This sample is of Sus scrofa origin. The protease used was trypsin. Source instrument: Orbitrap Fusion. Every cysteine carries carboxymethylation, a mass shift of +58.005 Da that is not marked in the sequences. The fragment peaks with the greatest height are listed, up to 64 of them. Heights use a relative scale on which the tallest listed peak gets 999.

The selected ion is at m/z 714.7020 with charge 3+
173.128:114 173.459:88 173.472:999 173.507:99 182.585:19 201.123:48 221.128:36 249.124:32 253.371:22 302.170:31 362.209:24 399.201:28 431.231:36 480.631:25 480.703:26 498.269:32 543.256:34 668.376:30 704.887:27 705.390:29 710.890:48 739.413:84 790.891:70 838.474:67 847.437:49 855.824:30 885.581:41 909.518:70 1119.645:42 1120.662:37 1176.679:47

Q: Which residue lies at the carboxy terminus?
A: Lysine [K].

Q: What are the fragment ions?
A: {"y3 +HDK": 399.20, "y4 +V": 498.27, "y6 +AV": 668.38, "y7 +A": 739.41, "y8 +V": 838.47, "y9 +A": 909.52, "y12 +GPL": 1176.68, "y16++": 790.89, "y17++ +L": 847.44, "b2 +SI": 201.12, "b3 +T": 302.17, "b4-H2O": 431.23, "a2": 173.13, "int ITF": 362.21}

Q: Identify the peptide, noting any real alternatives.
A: SITFLCGDAGPLAVAAVVHDK, near certain

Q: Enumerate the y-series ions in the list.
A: y3, y4, y6, y7, y8, y9, y12, y16 and y17.

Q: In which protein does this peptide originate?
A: Glutathione S-transferase LANCL1 (LANCL1, A0A8D0MU85), residues 120 to 140; the same sequence is also encoded elsewhere (other genes: 1).

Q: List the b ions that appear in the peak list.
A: b2 and b3.